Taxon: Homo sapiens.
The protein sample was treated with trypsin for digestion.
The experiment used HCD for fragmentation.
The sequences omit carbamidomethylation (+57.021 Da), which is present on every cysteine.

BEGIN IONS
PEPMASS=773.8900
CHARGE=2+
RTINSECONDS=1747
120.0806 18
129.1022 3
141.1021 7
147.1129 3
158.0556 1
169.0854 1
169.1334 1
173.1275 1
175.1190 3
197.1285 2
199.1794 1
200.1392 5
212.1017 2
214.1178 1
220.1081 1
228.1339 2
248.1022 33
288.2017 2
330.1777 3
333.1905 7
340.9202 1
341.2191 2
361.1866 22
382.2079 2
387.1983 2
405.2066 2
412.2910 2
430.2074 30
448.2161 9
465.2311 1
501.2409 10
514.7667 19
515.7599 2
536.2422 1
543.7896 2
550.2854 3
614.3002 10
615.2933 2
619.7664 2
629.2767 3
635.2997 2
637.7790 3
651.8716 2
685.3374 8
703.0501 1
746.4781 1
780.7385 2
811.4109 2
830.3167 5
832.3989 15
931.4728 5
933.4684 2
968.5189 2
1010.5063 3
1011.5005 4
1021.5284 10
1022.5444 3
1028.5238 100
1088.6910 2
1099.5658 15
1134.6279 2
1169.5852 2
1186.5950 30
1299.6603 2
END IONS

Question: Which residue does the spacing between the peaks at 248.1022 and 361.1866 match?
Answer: The gap is 113.0844, which matches leucine or isoleucine (L/I), residue mass 113.0841.

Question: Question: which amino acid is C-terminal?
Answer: Arginine, symbol R.

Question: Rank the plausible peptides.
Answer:
#1 [+43.0058]-GFLSAPVFAGTHSGR (firm, 99%)

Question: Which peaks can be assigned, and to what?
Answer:
  175.1190 y1
  614.3002 y6
  685.3374 y7
  832.3989 y8
  931.4728 y9
  1028.5238 y10
  514.7667 y10++
  1099.5658 y11
  550.2854 y11++
  1186.5950 y12
  248.1022 b2
  361.1866 b3
  448.2161 b4
  1010.5063 y10-H2O
  1011.5005 y10-NH3
  430.2074 b4-H2O
  501.2409 b5-H2O
  220.1081 a2
  333.1905 a3
  169.1334 PV-CO internal
  197.1285 PV internal
  120.0806 F immonium

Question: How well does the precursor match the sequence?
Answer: A theoretical m/z of 773.8917 puts the error at -2.2 ppm.

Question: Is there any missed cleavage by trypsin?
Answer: Missed sites: 0.

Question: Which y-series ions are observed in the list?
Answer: y1, y6, y7, y8, y9, y10, y11 and y12.

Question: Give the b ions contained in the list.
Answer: b2, b3 and b4.